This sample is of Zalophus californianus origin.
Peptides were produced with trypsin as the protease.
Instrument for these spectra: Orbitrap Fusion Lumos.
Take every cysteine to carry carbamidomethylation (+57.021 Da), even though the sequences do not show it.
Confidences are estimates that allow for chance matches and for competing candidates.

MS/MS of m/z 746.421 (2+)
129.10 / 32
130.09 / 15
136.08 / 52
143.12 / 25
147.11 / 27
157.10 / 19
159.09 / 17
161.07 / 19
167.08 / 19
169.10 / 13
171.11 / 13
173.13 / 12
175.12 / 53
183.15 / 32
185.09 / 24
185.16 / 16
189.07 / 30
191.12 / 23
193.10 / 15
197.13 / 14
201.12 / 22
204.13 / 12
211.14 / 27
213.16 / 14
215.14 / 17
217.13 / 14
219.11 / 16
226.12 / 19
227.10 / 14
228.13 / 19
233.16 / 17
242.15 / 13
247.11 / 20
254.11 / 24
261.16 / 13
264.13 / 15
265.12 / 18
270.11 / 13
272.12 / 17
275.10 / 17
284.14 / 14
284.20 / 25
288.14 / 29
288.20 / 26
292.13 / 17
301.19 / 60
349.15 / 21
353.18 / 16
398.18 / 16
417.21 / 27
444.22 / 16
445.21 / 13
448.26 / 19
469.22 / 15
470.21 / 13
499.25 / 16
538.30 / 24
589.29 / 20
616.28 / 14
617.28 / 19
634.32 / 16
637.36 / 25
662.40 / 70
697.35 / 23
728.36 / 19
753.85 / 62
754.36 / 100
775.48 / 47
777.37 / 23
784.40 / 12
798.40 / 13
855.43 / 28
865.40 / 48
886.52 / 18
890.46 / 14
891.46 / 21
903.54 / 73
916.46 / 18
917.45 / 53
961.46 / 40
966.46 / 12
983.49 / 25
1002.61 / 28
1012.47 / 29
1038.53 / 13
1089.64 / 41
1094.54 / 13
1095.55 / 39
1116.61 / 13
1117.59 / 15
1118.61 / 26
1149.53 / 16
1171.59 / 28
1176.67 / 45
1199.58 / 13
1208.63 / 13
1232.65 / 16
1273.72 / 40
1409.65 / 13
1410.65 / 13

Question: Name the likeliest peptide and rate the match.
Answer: AFPSSVQIGGLFIR [very strong]

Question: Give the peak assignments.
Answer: 903.54 -> y8, 662.40 -> y6, 175.12 -> y1, 775.48 -> y7, 1176.67 -> y11, 1089.64 -> y10, 1273.72 -> y12, 1002.61 -> y9, 288.20 -> y2, 637.36 -> y12^2, 254.11 -> internal-PSS-H2O, 191.12 -> a2, 589.29 -> b6, 228.13 -> internal-IGG, 886.52 -> y8-NH3, 272.12 -> internal-PSS, 219.11 -> b2, 499.25 -> internal-PSSVQ

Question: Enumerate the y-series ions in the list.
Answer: y1, y2, y6, y7, y8, y9, y10, y11 and y12.

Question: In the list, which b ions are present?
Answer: b2 and b6.

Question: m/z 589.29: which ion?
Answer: What appears at m/z 589.29 is b6, namely the first 6 residues (AFPSSV), charge 1+.